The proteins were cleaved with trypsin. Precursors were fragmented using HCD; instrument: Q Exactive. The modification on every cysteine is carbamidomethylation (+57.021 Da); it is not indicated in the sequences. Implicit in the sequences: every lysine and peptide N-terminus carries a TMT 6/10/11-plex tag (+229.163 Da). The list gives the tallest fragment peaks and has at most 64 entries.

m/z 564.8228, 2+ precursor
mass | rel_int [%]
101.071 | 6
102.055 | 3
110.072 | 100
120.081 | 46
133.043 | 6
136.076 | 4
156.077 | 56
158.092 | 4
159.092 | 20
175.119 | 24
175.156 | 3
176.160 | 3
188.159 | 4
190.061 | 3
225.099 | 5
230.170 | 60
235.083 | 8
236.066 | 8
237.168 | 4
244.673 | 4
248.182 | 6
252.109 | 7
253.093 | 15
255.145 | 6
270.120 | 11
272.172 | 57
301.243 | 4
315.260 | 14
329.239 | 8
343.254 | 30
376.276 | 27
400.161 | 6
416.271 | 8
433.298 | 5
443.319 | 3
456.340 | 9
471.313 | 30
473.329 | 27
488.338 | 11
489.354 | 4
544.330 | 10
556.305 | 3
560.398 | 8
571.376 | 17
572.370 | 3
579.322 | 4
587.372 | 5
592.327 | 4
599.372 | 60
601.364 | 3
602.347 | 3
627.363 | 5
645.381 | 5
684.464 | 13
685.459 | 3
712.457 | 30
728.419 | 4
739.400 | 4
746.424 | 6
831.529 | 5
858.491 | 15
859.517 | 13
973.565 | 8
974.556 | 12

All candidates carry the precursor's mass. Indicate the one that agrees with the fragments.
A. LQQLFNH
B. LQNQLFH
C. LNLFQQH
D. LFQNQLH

Candidate A.

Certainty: 0.98
Labelled peaks:
m/z 101.071: immonium Q
m/z 110.072: immonium H
m/z 120.081: immonium F
m/z 156.077: y1
m/z 230.170: whole tag
m/z 252.109: y2-H2O
m/z 253.093: y2-NH3
m/z 270.120: y2
m/z 315.260: a1
m/z 343.254: b1
m/z 400.161: y3-NH3
m/z 443.319: a2
m/z 471.313: b2
m/z 556.305: parent-NH3^2+
m/z 571.376: a3
m/z 599.372: b3
m/z 684.464: a4
m/z 712.457: b4
m/z 831.529: a5
m/z 859.517: b5
m/z 973.565: b6